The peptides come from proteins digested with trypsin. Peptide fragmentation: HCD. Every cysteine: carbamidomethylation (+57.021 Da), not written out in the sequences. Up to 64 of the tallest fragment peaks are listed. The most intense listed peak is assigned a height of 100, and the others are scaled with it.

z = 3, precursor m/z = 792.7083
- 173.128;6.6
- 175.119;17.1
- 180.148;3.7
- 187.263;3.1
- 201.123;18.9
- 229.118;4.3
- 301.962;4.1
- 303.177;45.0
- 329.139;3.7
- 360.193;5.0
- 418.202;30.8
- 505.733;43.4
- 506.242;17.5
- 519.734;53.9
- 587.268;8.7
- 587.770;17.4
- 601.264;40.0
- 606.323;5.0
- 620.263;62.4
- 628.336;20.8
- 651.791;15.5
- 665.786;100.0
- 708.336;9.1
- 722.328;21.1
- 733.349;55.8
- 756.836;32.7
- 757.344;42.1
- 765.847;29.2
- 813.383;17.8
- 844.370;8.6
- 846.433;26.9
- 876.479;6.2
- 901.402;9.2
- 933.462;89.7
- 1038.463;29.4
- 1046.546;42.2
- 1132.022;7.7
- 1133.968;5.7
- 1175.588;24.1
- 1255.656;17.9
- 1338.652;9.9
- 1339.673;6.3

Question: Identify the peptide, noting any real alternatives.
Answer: {"LSDQDREGHYEISLLSDDGAR": 0.99}

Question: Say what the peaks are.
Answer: 173.128 = a2, 175.119 = y1, 201.123 = b2, 303.177 = y3, 418.202 = y4, 519.734 = b9^2, 601.264 = b10^2, 620.263 = y6, 665.786 = b11^2, 722.328 = b12^2, 733.349 = y7, 756.836 = b13-H2O^2, 757.344 = b13-H2O^2 iso1, 765.847 = b13^2, 813.383 = b14-H2O^2, 844.370 = b7, 846.433 = y8, 901.402 = b8, 933.462 = y9, 1038.463 = b9, 1046.546 = y10, 1132.022 = y20^2, 1175.588 = y11, 1338.652 = y12

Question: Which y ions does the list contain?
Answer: y1, y3, y4, y6, y7, y8, y9, y10, y11, y12 and y20.